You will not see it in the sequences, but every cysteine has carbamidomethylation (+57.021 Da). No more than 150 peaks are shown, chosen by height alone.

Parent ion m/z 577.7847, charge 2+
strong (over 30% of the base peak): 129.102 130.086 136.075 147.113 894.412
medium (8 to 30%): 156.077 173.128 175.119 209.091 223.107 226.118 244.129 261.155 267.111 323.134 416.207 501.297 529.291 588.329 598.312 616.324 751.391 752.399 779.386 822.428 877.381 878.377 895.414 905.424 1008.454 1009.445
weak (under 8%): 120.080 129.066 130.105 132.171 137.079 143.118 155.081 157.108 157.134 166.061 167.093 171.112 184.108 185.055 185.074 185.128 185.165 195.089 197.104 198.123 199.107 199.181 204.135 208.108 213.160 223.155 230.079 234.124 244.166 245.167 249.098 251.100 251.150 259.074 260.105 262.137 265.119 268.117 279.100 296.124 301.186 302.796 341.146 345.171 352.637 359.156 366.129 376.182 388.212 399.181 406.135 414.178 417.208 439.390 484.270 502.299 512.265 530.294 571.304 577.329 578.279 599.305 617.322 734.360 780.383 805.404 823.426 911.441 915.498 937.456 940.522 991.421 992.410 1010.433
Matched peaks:
y1 +K 147.113
y2 +N 261.155
y3 +N(deam) 376.182
b3 +RGM 345.171
b4 +A 416.207
b5 +I 529.291
b6 +S 616.324
b7 +Y 779.386
b8 +N(deam) 894.412
b9 +N 1008.454
y1-H2O 129.102
y1-NH3 130.086
y2-NH3 244.129
y3-NH3 359.156
b2-NH3 197.104
b4-NH3 399.181
b5-NH3 512.265
b6-H2O 598.312
b8-NH3 877.381
b9-NH3 991.421
a4 388.212
a5 501.297
a6 588.329
a7 751.391
internal AI-CO 157.134
internal AI 185.128
internal SY-CO 223.107
internal N(deam)N 230.079
internal SY 251.100
internal GMA 260.105
internal SYN(deam) 366.129
immonium Y 136.075
y1-H2O isotope 130.105
immonium Y isotope 137.079
b4 isotope 417.208
a5 isotope 502.299
b5 isotope 530.294
b6 isotope 617.322
a7 isotope 752.399
b7 isotope 780.383
b8-NH3 isotope 878.377
b8 isotope 895.414
Top candidate: RGMAISYN(deam)NK (prob. 0.99)
Formula: C48H79N15O16S; Calculated monoisotopic mass: 1153.5550 Da; Explained intensity: 64%; Cleavages seen: 7 of 9; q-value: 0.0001; Measured neutral mass: 1153.555 Da

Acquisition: The study covers Candida albicans and Proteus mirabilis HI4320. The proteins underwent trypsin digestion. Analysis was carried out on Q Exactive HF.